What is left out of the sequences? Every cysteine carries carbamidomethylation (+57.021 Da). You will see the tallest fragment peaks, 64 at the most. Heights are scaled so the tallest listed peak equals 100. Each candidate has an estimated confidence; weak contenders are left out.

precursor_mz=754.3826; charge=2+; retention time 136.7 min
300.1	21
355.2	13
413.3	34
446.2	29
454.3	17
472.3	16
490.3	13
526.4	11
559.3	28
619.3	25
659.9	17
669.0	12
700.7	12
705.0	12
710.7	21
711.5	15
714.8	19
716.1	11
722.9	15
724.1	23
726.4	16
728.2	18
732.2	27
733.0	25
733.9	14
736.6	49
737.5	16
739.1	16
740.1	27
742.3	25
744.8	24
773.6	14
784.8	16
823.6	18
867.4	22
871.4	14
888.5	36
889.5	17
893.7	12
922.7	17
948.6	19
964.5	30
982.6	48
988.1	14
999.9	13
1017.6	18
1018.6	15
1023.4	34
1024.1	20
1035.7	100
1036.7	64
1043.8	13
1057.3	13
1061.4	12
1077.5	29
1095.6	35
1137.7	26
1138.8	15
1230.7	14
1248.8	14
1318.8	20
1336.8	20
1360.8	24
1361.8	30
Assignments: y4 at 490.3, y5 at 619.3, y7 at 867.4, y8 at 982.6, y9 at 1095.6, y11 at 1336.8, y11²⁺ at 669.0, b2 at 300.1, b3 at 413.3, b4 at 526.4, b6 at 742.3, b10 at 1248.8, b11 at 1361.8, y4-H2O at 472.3, y9-H2O at 1077.5, b7-H2O at 871.4, b10-H2O at 1230.7
Peptide candidates:
1) [Carbamyl]-QQILDTFETEIK | 90%
Mods: carbamylation on the N-terminus
Formula: C66H106N16O24
Calculated monoisotopic mass: 1506.7566 Da
Mass error: -3.9 ppm
Explained intensity: 27%
Bonds covered: 10 of 11
Protein match: Acireductone dioxygenase (mtnD, O31669)
Residues: 55-66
Protein's organism: Bacillus subtilis
Observed mass: 1506.751 Da

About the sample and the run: The sample derives from Bacillus subtilis subsp. subtilis str. 168. Sample conditions: strain: 168 trp+; material: cells; extract: Lys-C digest; method: LTQ Orbitrap Elite, CID. Precursors were fragmented using CID. The fragment scans are low resolution (about ±0.5 m/z).